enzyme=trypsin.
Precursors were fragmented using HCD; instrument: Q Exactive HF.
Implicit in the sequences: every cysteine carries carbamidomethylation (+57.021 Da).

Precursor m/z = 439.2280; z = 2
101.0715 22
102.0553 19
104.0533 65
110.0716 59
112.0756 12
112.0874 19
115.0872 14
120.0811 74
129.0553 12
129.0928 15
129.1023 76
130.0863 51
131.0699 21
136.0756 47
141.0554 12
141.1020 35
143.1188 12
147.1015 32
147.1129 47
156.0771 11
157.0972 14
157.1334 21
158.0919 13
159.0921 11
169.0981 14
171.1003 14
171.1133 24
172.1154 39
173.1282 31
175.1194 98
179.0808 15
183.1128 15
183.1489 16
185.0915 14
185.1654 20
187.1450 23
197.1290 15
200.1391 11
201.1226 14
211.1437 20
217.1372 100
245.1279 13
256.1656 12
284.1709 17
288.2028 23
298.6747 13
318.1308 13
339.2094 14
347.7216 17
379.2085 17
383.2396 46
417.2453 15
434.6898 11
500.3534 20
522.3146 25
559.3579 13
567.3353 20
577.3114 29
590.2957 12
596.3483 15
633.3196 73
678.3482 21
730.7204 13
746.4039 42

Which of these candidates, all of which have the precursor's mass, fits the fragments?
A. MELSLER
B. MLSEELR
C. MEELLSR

MLSEELR, listed as B. Matched b and y ions: 3 for A, 5 for B and 2 for C.

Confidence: almost certain, 98%
Fragment ions: immonium E (102.0553), immonium M (104.0533), immonium R-NH3 (112.0874), y1-NH3+ (158.0919), y1+ (175.1194), a2+ (217.1372), y2+ (288.2028), y3+ (417.2453), y5+ (633.3196), y6+ (746.4039)